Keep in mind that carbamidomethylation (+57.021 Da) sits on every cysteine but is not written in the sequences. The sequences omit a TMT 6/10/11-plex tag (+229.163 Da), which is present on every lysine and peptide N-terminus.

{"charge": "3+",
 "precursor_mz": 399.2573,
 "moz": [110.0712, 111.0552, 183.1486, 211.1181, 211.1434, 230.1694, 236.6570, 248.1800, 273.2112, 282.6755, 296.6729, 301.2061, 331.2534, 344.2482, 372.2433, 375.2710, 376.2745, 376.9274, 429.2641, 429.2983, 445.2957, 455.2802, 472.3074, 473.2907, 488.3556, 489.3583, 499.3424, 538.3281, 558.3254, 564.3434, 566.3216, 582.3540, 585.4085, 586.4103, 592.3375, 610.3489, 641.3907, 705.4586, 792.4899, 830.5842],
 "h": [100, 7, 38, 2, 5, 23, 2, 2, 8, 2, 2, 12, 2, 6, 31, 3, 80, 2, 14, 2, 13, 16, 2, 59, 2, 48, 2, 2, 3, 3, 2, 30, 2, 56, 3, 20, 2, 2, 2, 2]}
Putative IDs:
#1 AATHPIK	near certain, 99%
Theoretical neutral mass: 1194.7490 Da
Explained intensity: 90%
Backbone bonds with an ion: 6 of 6
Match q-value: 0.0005
Species: Nematostella vectensis
Measured neutral mass: 1194.750 Da
Labelled peaks:
110.07	imm. H
376.27	y1
473.29	b3
586.41	y3
489.36	y2
183.15	int. PI-CO
372.24	b2
582.35	a4
230.17	tag ion
610.35	b4
455.28	b3-H2O
445.30	a3
301.21	b1
273.21	a1
344.25	a2
211.14	int. PI
592.34	b4-H2O
705.46	y4-H2O
296.67	b4-H2O^2

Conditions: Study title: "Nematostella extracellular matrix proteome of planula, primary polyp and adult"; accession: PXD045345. In terms of species, the sample is from Nematostella vectensis. The sample: material: decellularized mesoglea (extracellular matrix). For digestion, trypsin was used. Mass spectrometer: Q Exactive.